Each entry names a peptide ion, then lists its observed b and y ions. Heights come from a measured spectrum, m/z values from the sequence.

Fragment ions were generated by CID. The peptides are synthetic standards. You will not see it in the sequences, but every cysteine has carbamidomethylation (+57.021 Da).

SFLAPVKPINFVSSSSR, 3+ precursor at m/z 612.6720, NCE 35
1) 709.394 (100) [y13^2]
2) 744.912 (75) [y14^2]
3) 523.247 (42) [y5]
4) 419.229 (35) [b4]
5) 348.192 (27) [b3]
6) 235.108 (14) [b2]
7) 622.315 (12) [y6]
8) 700.900 (11) [b13^2]
9) 349.183 (8) [y3]
10) 436.215 (8) [y4]
11) 769.384 (4) [y7]
12) 442.217 (2) [y8^2]
13) 385.196 (2) [y7^2]
14) 516.282 (2) [b5]
15) 953.582 (2) [b9]
16) 1067.625 (2) [b10]
17) 743.445 (1) [b7]
18) 262.127 (1) [y5^2]
19) 262.151 (1) [y2]
20) 1214.693 (1) [b11]
21) 883.427 (1) [y8]
22) 996.511 (1) [y9]
23) 660.867 (1) [y12^2]
24) 787.932 (1) [b15^2]
25) 498.759 (1) [y9^2]
26) 1093.564 (1) [y10]
27) 311.661 (1) [y6^2]
28) 477.295 (1) [b9^2]
29) 615.350 (1) [b6]
30) 840.498 (1) [b8]
31) 175.095 (1) [y3^2]
32) 175.119 (1) [y1]
33) 1221.659 (1) [y11]
34) 218.611 (1) [y4^2]

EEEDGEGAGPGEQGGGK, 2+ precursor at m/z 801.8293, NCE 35
1) 786.374 (100) [y9]
2) 914.433 (58) [y11]
3) 729.353 (44) [y8]
4) 1100.497 (16) [y13]
5) 857.411 (15) [y10]
6) 689.226 (12) [b6]
7) 817.285 (11) [b8]
8) 672.787 (11) [y15^2]
9) 874.306 (9) [b9]
10) 318.177 (9) [y4]
11) 446.236 (8) [y5]
12) 1215.524 (7) [y14]
13) 1157.423 (5) [b12]
14) 1043.475 (5) [y12]
15) 1285.481 (4) [b13]
16) 429.209 (4) [y10^2]
17) 575.278 (3) [y6]
18) 608.265 (3) [y14^2]
19) 503.162 (3) [b4]
20) 746.247 (3) [b7]
21) 550.752 (3) [y13^2]
22) 632.300 (2) [y7]
23) 560.183 (2) [b5]
24) 1344.566 (2) [y15]
25) 261.156 (2) [y3]
26) 1028.380 (2) [b11]
27) 388.135 (1) [b3]
28) 259.092 (1) [b2]
29) 1342.503 (1) [b14]
30) 1399.524 (1) [b15]
31) 1456.546 (1) [b16]
32) 971.359 (1) [b10]
33) 457.720 (1) [y11^2]
34) 737.308 (1) [y16^2]
35) 522.241 (1) [y12^2]

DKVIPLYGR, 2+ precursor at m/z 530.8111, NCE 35
1) 605.341 (100) [y5]
2) 456.282 (49) [b4]
3) 718.425 (47) [y6]
4) 817.493 (46) [y7]
5) 473.298 (45) [y8^2]
6) 508.288 (24) [y4]
7) 343.198 (19) [b3]
8) 443.755 (17) [b8^2]
9) 244.129 (12) [b2]
10) 303.174 (9) [y5^2]
11) 886.503 (7) [b8]
12) 175.119 (7) [y1]
13) 415.245 (3) [b7^2]
14) 395.204 (3) [y3]
15) 409.250 (3) [y7^2]
16) 553.334 (2) [b5]
17) 666.419 (2) [b6]
18) 232.140 (2) [y2]
19) 829.482 (2) [b7]
20) 277.171 (1) [b5^2]
21) 945.588 (1) [y8]

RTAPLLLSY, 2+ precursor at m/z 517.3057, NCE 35
1) 765.498 (100) [b7]
2) 426.769 (84) [b8^2]
3) 269.113 (69) [y2]
4) 852.530 (37) [b8]
5) 652.414 (35) [b6]
6) 383.253 (34) [b7^2]
7) 182.081 (24) [y1]
8) 382.197 (17) [y3]
9) 539.330 (7) [b5]
10) 270.169 (7) [b5^2]
11) 495.281 (7) [y4]
12) 329.193 (5) [b3]
13) 705.418 (4) [y6]
14) 326.711 (2) [b6^2]
15) 426.246 (2) [b4]
16) 258.156 (1) [b2]
17) 776.455 (1) [y7]
18) 608.365 (1) [y5]
19) 213.627 (1) [b4^2]

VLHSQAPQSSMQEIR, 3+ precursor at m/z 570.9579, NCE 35
1) 538.264 (100) [y9^2]
2) 545.304 (96) [y4]
3) 636.346 (79) [b6]
4) 431.233 (62) [b8^2]
5) 850.409 (57) [y7]
6) 474.749 (54) [b9^2]
7) 518.265 (52) [b10^2]
8) 676.345 (48) [y5]
9) 763.377 (46) [y6]
10) 417.246 (36) [y3]
11) 712.335 (31) [b13^2]
12) 583.785 (28) [b11^2]
13) 647.814 (26) [b12^2]
14) 768.877 (26) [b14^2]
15) 288.203 (18) [y2]
16) 861.458 (16) [b8]
17) 425.708 (16) [y7^2]
18) 565.309 (15) [b5]
19) 382.192 (12) [y6^2]
20) 367.203 (11) [b7^2]
21) 338.676 (10) [y5^2]
22) 175.119 (7) [y1]
23) 948.490 (7) [b9]
24) 1035.522 (5) [b10]
25) 978.467 (4) [y8]
26) 350.219 (4) [b3]
27) 733.399 (4) [b7]
28) 681.328 (3) [y12^2]
29) 273.156 (3) [y4^2]
30) 749.857 (3) [y13^2]
31) 318.677 (2) [b6^2]
32) 219.129 (2) [b4^2]
33) 1166.562 (2) [b11]
34) 806.399 (1) [y14^2]
35) 437.251 (1) [b4]
36) 1075.520 (1) [y9]
37) 213.160 (1) [b2]
38) 283.158 (1) [b5^2]
39) 209.126 (1) [y3^2]

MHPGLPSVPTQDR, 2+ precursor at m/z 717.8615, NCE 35
1) 1166.616 (100) [y11]
2) 583.812 (66) [y11^2]
3) 899.458 (64) [y8]
4) 269.107 (33) [b2]
5) 536.265 (25) [b5]
6) 616.305 (14) [y5]
7) 652.341 (6) [y12^2]
8) 819.418 (6) [b8]
9) 1069.564 (4) [y10]
10) 1260.604 (4) [b12]
11) 802.405 (3) [y7]
12) 450.233 (3) [y8^2]
13) 423.181 (3) [b4]
14) 1012.542 (2) [y9]
15) 509.263 (2) [b10^2]
16) 535.285 (2) [y10^2]
17) 506.775 (1) [y9^2]
18) 573.292 (1) [b11^2]
19) 519.252 (1) [y4]
20) 366.159 (1) [b3]
21) 358.190 (1) [y6^2]
22) 1017.519 (1) [b10]
23) 633.318 (1) [b6]
24) 418.204 (1) [y3]
25) 317.163 (1) [b6^2]
26) 360.679 (1) [b7^2]
27) 1145.577 (1) [b11]
28) 916.471 (1) [b9]
29) 410.213 (1) [b8^2]
30) 290.146 (1) [y2]

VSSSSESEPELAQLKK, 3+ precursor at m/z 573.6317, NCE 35
1) 766.894 (100) [y14^2]
2) 810.410 (40) [y15^2]
3) 723.378 (12) [y13^2]
4) 679.862 (8) [y12^2]
5) 636.346 (5) [y11^2]
6) 187.108 (4) [b2]
7) 463.787 (3) [y8^2]
8) 926.567 (1) [y8]
9) 793.321 (1) [b8]
10) 700.472 (1) [y6]
11) 350.739 (1) [y6^2]
12) 516.350 (1) [y4]
13) 361.172 (1) [b4]
14) 274.140 (1) [b3]
15) 587.388 (1) [y5]
16) 448.204 (1) [b5]
17) 275.208 (1) [y2]
18) 1444.680 (1) [b14]
19) 571.824 (1) [y10^2]
20) 786.891 (1) [b15^2]
21) 388.292 (1) [y3]
22) 1055.609 (1) [y9]
23) 1142.642 (1) [y10]
24) 1132.500 (1) [b11]
25) 664.278 (1) [b7]
26) 415.261 (1) [y7^2]
27) 1019.416 (1) [b10]

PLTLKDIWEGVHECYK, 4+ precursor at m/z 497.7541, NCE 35
1) 593.291 (100) [y14^3]
2) 630.985 (31) [y15^3]
3) 604.264 (27) [y9^2]
4) 479.215 (16) [y11^3]
5) 718.319 (15) [y11^2]
6) 660.806 (8) [y10^2]
7) 782.367 (7) [y12^2]
8) 446.703 (7) [y7^2]
9) 368.658 (7) [y5^2]
10) 559.608 (7) [y13^3]
11) 470.207 (7) [y3]
12) 211.144 (6) [b2]
13) 599.249 (5) [y4]
14) 521.914 (5) [y12^3]
15) 334.703 (5) [b6^2]
16) 736.308 (5) [y5]
17) 440.873 (4) [y10^3]
18) 511.224 (3) [y8^2]
19) 892.398 (3) [y7]
20) 484.284 (3) [b8^2]
21) 553.371 (3) [b5]
22) 312.192 (3) [b3]
23) 403.178 (2) [y9^3]
24) 425.276 (2) [b4]
25) 463.922 (2) [b12^3]
26) 839.917 (2) [b14^2]
27) 668.398 (2) [b6]
28) 577.316 (2) [b10^2]
29) 838.909 (2) [y13^2]
30) 391.245 (1) [b7^2]
31) 614.635 (1) [b15^3]
32) 418.192 (1) [y6^2]
33) 548.805 (1) [b9^2]
34) 1021.441 (1) [y8]
35) 781.482 (1) [b7]
36) 277.189 (1) [b5^2]
37) 341.152 (1) [y8^3]
38) 298.138 (1) [y7^3]
39) 695.380 (1) [b12^2]
40) 300.128 (1) [y4^2]
41) 310.176 (1) [y2]
42) 626.850 (1) [b11^2]
43) 147.113 (1) [y1]
44) 279.130 (1) [y6^3]
45) 967.561 (1) [b8]
46) 246.108 (1) [y5^3]
47) 1207.520 (1) [y9]
48) 835.377 (1) [y6]
49) 1153.625 (1) [b10]
50) 921.448 (1) [b15^2]
51) 889.433 (1) [y14^2]
52) 1096.604 (1) [b9]
53) 1252.694 (1) [b11]

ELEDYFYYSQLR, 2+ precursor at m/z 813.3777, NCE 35
1) 829.420 (100) [y6]
2) 976.489 (85) [y7]
3) 666.357 (78) [y5]
4) 503.294 (67) [y4]
5) 797.335 (39) [b6]
6) 650.267 (28) [b5]
7) 1123.462 (25) [b8]
8) 960.399 (24) [b7]
9) 1254.579 (20) [y9]
10) 1139.552 (19) [y8]
11) 416.262 (14) [y3]
12) 1383.622 (13) [y10]
13) 288.203 (11) [y2]
14) 1210.494 (10) [b9]
15) 1451.637 (9) [b11]
16) 1338.552 (7) [b10]
17) 692.314 (6) [y10^2]
18) 487.203 (4) [b4]
19) 372.177 (4) [b3]
20) 570.280 (4) [y8^2]
21) 243.134 (2) [b2]
22) 488.748 (1) [y7^2]
23) 415.214 (1) [y6^2]
24) 1496.706 (1) [y11]

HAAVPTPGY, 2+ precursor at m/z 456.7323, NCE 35
1) 577.309 (100) [b6]
2) 336.155 (79) [y3]
3) 534.256 (11) [y5]
4) 379.209 (11) [b4]
5) 731.383 (7) [b8]
6) 182.081 (3) [y1]
7) 366.195 (2) [b8^2]
8) 437.203 (1) [y4]
9) 476.262 (1) [b5]
10) 209.103 (1) [b2]
11) 280.140 (1) [b3]
12) 239.103 (1) [y2]
13) 633.324 (1) [y6]
14) 289.158 (1) [b6^2]
15) 674.362 (1) [b7]
16) 775.398 (1) [y8]
17) 238.634 (1) [b5^2]
18) 190.108 (1) [b4^2]
19) 704.361 (1) [y7]

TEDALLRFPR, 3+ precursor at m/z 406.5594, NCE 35
1) 558.812 (100) [y9^2]
2) 231.098 (58) [b2]
3) 344.716 (8) [y5^2]
4) 346.124 (6) [b3]
5) 401.258 (4) [y6^2]
6) 288.174 (2) [y4^2]
7) 419.240 (2) [y3]
8) 272.172 (1) [y2]
9) 436.777 (1) [y7^2]
10) 417.162 (1) [b4]
11) 530.246 (1) [b5]
12) 175.119 (1) [y1]
13) 575.341 (1) [y4]
14) 688.425 (1) [y5]
15) 643.330 (1) [b6]
16) 210.124 (1) [y3^2]
17) 799.431 (1) [b7]
18) 946.499 (1) [b8]
19) 801.509 (1) [y6]